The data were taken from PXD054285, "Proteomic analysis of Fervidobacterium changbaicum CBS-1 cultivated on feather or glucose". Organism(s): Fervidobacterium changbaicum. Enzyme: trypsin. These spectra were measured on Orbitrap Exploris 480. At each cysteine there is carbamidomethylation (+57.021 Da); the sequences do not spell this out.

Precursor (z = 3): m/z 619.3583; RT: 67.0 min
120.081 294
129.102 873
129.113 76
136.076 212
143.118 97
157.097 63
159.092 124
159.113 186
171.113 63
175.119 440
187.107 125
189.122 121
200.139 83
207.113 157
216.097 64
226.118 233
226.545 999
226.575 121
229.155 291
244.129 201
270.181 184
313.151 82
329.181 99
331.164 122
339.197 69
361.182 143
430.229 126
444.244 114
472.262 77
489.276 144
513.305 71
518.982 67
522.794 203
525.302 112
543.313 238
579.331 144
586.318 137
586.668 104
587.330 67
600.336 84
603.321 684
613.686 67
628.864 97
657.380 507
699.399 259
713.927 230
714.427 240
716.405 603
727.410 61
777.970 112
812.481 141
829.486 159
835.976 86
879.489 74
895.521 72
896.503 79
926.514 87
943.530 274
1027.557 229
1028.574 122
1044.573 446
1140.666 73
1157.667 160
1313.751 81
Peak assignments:
175.12 → y1
361.18 → y3
489.28 → y4
603.32 → y5
716.41 → y6
829.49 → y7
943.53 → y8
472.26 → y8^2
1044.57 → y9
522.79 → y9^2
1157.67 → y10
579.33 → y10^2
628.86 → y11^2
1313.75 → y12
657.38 → y12^2
713.93 → y13^2
777.97 → y14^2
518.98 → y14^3
187.11 → b2
430.23 → b4
543.31 → b5
600.34 → b6
699.40 → b7
812.48 → b8
1140.67 → b11
926.51 → y8-NH3
1027.56 → y9-NH3
525.30 → b5-H2O
895.52 → b9-H2O
896.50 → b9-NH3
159.11 → a2
613.69 → p-NH3^3
129.10 → internal GV-CO
143.12 → internal IG-CO
157.10 → internal GV
171.11 → internal IG
200.14 → internal KA
216.10 → internal TN
244.13 → internal DK
270.18 → internal IGV
329.18 → internal ITN
444.24 → internal SDKI
129.11 → Imm-R
714.43 → y13^2 M+1
Shortlist:
#1 VSDKIGVITNLLNKADR - high
Modified residues: none | Calculated monoisotopic mass: 1855.0527 Da | Precursor mass error: +0.2 ppm | Bond coverage: 14 of 16 | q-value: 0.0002 | Organism: Fervidobacterium changbaicum | Measured neutral mass: 1855.053 Da | Residues the ladder does not order: V1-S2, A15-D16